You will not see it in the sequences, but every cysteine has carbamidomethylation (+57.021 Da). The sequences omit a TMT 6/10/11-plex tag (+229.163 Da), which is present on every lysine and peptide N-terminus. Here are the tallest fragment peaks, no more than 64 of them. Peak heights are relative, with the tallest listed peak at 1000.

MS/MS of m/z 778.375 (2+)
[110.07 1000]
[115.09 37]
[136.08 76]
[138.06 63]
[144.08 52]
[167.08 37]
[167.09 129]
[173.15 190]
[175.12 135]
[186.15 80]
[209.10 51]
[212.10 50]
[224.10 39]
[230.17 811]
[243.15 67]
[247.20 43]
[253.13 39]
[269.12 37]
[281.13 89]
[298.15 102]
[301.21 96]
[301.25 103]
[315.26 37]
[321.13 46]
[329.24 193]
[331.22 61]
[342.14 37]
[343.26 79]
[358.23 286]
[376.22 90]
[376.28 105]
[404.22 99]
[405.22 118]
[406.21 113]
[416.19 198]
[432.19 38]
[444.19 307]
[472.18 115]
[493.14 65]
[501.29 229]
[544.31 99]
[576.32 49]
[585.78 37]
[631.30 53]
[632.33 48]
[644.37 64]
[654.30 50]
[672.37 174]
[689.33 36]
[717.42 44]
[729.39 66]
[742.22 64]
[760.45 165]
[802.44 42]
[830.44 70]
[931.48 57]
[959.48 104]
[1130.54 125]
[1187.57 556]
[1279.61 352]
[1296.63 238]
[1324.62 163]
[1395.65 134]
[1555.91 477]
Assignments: 358.23 b1 +Q; 544.31 b2 +W; 672.37 b3 +Q; 729.39 b4 +G; 830.44 b5 +T; 959.48 b6 +E; 1130.54 b8 +GN; 1187.57 b9 +G; 1324.62 b10 +H; 1395.65 b11 +A; 654.30 b10-NH3^2; 689.33 b11-H2O^2; 644.37 a3; 802.44 a5; 931.48 a6; 1296.63 a10; 110.07 imm. H; 230.17 intact tag
What it could be:
  QWQGTEGNGHAAA	0.99
Modifications: only the fixed ones
Elemental formula: C63[13C]4H99N20[15N]O22
Theoretical neutral mass: 1554.7378 Da
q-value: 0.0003
Taxon: Cupriavidus necator
Termini: one end was not made by the enzyme
Order not fixed by the main ion series: G7-N8

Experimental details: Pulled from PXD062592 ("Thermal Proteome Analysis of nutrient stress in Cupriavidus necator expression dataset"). Taxonomy: Cupriavidus necator H16. The study examines how Cupriavidus necator H16 responds to nitrogen limitation, which induces PHA bioplastic production. Cells were grown 48 h in minimal gluconate medium with full or limited ammonium. They were compared by expression proteomics and by TMT-labelled thermal proteome profiling of intact cells across a heat gradient. enzyme=trypsin. Which instrument? Q Exactive. Multiply charged fragments may be listed at their singly charged m/z, since the data were charge-deconvoluted.